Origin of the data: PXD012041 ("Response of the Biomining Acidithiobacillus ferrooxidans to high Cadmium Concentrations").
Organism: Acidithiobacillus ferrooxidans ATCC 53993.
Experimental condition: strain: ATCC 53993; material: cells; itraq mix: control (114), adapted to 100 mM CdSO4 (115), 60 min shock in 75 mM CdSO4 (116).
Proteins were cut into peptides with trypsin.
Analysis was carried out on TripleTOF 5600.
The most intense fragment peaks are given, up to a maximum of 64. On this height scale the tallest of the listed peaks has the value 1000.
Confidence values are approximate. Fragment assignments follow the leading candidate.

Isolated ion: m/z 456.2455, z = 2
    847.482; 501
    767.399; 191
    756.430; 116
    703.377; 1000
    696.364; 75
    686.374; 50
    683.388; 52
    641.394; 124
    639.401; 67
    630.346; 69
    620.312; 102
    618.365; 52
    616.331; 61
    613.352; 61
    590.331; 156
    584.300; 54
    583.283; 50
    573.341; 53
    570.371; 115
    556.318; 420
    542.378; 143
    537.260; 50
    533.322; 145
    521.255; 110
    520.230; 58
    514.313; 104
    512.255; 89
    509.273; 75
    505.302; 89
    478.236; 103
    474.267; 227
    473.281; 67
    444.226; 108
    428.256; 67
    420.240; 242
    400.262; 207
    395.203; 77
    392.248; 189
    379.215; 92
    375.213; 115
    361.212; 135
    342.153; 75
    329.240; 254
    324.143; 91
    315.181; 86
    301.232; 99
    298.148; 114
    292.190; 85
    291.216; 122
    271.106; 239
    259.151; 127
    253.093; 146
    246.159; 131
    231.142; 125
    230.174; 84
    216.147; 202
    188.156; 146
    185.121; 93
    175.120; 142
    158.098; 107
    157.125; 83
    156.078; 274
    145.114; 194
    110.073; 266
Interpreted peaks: 156.078 [y1], 271.106 [y2], 512.255 [y5], 583.283 [y6], 696.364 [y7], 216.147 [b1], 400.262 [b3], 570.371 [b5], 756.430 [b7], 253.093 [y2-18], 301.232 [a2], 542.378 [a5], 110.073 [immonium H]
Ranked matches:
* (itraq4)-ALAGLADH [highly likely]
Mods: an iTRAQ 4-plex tag on the N-terminus | Monoisotopic mass: 910.4994 Da | Error: -25.2 ppm | Matched intensity: 22% | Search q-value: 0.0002 | Organism: Acidithiobacillus ferrooxidans | Neutral mass: 910.476 Da | Residues whose order the peaks leave open: G4-L5